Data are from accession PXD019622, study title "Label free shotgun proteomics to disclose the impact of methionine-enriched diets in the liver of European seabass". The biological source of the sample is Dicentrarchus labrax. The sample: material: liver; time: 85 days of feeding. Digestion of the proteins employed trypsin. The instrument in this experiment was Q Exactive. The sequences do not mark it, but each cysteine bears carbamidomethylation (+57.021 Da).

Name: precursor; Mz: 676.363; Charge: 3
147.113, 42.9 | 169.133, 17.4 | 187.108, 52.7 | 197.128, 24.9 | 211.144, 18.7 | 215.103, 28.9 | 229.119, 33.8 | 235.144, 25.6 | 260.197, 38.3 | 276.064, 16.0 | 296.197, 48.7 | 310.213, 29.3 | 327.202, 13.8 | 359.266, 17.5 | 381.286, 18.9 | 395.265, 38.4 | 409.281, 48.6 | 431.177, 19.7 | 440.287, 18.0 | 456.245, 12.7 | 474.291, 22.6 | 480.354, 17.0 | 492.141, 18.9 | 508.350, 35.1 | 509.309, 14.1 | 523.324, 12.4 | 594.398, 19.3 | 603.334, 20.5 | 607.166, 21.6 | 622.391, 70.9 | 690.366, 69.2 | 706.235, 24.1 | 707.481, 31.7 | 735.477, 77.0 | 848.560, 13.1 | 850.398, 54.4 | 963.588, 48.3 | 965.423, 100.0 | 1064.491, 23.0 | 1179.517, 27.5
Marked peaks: 147.113 -> y1 | 260.197 -> y2 | 359.266 -> y3 | 474.291 -> y4 | 603.334 -> y5 | 690.366 -> y6 | 850.398 -> y7 | 965.423 -> y8 | 1064.491 -> y9 | 1179.517 -> y10 | 211.144 -> b2 | 310.213 -> b3 | 409.281 -> b4 | 508.350 -> b5 | 622.391 -> b7 | 735.477 -> b8 | 848.560 -> b9 | 963.588 -> b10 | 381.286 -> a4 | 480.354 -> a5 | 594.398 -> a7 | 707.481 -> a8 | 169.133 -> int. PV-CO | 187.108 -> int. DV-CO | 197.128 -> int. PV | 215.103 -> int. DV | 229.119 -> int. LD | 276.064 -> int. DC | 296.197 -> int. PVV | 327.202 -> int. VGGL | 395.265 -> int. PVVV | 431.177 -> int. SEDV | 492.141 -> int. DCSE | 509.309 -> int. PVVVGG
Interpretation: LPVVVGGLLDVDCSEDVIK
Match confidence: 0.99
Elemental formula: C89H151N21O30S | Theoretical neutral mass: 2026.0656 Da | Intensity explained: 91%